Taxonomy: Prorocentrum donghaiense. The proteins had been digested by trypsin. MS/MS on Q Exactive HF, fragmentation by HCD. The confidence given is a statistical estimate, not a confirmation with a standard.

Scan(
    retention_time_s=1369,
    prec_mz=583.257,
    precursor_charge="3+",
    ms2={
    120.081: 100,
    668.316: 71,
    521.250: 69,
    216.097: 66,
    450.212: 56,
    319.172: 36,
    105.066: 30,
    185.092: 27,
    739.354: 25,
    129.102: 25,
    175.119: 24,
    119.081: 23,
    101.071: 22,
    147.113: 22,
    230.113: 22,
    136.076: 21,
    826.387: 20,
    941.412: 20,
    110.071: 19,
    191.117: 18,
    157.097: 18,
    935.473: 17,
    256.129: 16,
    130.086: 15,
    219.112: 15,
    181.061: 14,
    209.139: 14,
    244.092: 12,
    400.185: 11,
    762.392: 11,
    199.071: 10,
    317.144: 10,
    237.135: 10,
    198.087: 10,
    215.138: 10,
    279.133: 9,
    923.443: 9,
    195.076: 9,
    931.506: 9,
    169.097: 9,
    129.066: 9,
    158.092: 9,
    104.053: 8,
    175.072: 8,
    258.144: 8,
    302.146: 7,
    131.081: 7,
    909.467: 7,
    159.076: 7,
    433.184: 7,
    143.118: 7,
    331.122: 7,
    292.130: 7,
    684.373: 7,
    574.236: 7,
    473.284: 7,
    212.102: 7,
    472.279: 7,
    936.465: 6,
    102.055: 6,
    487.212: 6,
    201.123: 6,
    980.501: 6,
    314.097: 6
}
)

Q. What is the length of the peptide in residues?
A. It has 17 residues.

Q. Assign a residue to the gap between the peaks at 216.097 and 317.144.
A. The two peaks differ by 101.047; this matches threonine (T), residue mass 101.048.

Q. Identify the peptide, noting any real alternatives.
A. SQTTSSSQDSAFAMGSR [0.99]

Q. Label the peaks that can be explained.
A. y1 +R (175.119) | y3 +GS (319.172) | y4 +M (450.212) | y5 +A (521.250) | y6 +F (668.316) | y7 +A (739.354) | y8 +S (826.387) | y9 +D (941.412) | b2 +SQ (216.097) | b3 +T (317.144) | y1-NH3 (158.092) | y3-NH3 (302.146) | y4-NH3 (433.184) | b2-H2O (198.087) | b2-NH3 (199.071) | b4-H2O (400.185) | b5-H2O (487.212) | int. SA-CO (131.081) | int. SA (159.076) | int. SS (175.072) | int. AF-CO (191.117) | int. QT-H2O (212.102) | int. AF (219.112) | int. QT (230.113) | int. QD (244.092) | int. SQD (331.122) | Imm-Q (101.071) | Imm-M (104.053) | Imm-F (120.081)

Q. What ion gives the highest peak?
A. Identity of m/z 120.081: Imm-F - the immonium ion of phenylalanine.

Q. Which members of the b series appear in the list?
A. b2 and b3.